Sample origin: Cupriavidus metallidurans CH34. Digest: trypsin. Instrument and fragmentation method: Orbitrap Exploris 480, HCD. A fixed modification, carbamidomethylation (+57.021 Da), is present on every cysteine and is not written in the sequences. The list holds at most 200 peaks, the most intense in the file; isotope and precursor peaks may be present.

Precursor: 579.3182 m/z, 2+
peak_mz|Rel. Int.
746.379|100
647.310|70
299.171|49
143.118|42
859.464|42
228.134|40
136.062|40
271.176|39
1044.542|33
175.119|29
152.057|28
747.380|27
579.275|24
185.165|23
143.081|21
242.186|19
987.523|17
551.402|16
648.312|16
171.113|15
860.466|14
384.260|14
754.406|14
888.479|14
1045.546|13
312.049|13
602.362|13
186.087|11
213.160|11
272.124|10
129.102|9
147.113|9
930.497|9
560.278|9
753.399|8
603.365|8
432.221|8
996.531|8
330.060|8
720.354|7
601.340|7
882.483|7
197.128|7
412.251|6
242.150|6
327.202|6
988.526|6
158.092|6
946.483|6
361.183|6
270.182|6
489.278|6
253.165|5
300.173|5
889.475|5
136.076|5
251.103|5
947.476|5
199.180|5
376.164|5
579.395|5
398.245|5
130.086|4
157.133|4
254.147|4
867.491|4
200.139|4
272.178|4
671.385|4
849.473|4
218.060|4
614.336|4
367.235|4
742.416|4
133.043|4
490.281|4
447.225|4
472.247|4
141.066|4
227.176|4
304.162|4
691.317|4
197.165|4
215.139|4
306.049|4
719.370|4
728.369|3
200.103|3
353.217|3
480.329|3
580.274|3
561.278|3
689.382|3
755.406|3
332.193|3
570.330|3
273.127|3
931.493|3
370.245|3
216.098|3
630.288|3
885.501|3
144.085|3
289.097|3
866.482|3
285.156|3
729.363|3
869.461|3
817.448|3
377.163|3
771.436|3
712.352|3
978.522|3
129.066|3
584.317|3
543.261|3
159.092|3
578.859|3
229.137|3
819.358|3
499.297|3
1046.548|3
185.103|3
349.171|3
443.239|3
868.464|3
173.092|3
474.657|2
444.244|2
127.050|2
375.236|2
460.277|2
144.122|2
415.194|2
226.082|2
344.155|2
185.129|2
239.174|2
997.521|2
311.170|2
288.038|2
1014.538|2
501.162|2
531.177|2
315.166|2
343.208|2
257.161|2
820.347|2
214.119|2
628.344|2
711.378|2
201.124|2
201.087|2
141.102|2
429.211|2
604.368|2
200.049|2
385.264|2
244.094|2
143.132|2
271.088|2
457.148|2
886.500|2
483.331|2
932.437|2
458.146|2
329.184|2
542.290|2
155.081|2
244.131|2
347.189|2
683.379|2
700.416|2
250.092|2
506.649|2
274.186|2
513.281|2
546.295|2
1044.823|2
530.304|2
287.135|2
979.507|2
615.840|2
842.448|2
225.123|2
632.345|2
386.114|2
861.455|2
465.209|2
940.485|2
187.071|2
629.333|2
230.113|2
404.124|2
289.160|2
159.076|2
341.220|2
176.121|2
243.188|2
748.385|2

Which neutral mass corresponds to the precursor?
1156.622 Da = 2 × (m/z − 1.00728).

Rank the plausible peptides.
1. LGGAIVSQAGER (near certain)

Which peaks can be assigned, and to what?
| m/z | ion |
|---|---|
| 175.119 | y1 |
| 304.162 | y2 |
| 361.183 | y3 |
| 432.221 | y4 |
| 560.278 | y5 |
| 647.310 | y6 |
| 746.379 | y7 |
| 859.464 | y8 |
| 930.497 | y9 |
| 987.523 | y10 |
| 1044.542 | y11 |
| 171.113 | b2 |
| 228.134 | b3 |
| 299.171 | b4 |
| 412.251 | b5 |
| 158.092 | y1-NH3 |
| 287.135 | y2-NH3 |
| 344.155 | y3-NH3 |
| 415.194 | y4-NH3 |
| 630.288 | y6-NH3 |
| 728.369 | y7-H2O |
| 143.118 | a2 |
| 200.139 | a3 |
| 271.176 | a4 |
| 384.260 | a5 |
| 129.066 | internal GA |
| 157.133 | internal AI-CO |
| 159.076 | internal GE-CO |
| 185.129 | internal AI |
| 185.165 | internal IV-CO |
| 186.087 | internal GGA |
| 187.071 | internal GE |
| 200.103 | internal QA |
| 213.160 | internal IV |
| 216.098 | internal SQ |
| 242.150 | internal GAI |
| 315.166 | internal VSQ |
| 341.220 | internal GAIV |
| 144.122 | a2 isotope |
| 176.121 | y1 isotope |
| 229.137 | b3 isotope |
| 272.178 | a4 isotope |
| 300.173 | b4 isotope |
| 385.264 | a5 isotope |
| 561.278 | y5 isotope |
| 648.312 | y6 isotope |
| 747.380 | y7 isotope |
| 748.385 | y7 2nd isotope |
| 860.466 | y8 isotope |
| 931.493 | y9 isotope |
| 988.526 | y10 isotope |
| 1045.546 | y11 isotope |
| 1046.548 | y11 2nd isotope |

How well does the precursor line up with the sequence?
Referenced to the computed m/z of 579.3173, the error is +1.6 ppm.

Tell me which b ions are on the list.
b2, b3, b4 and b5.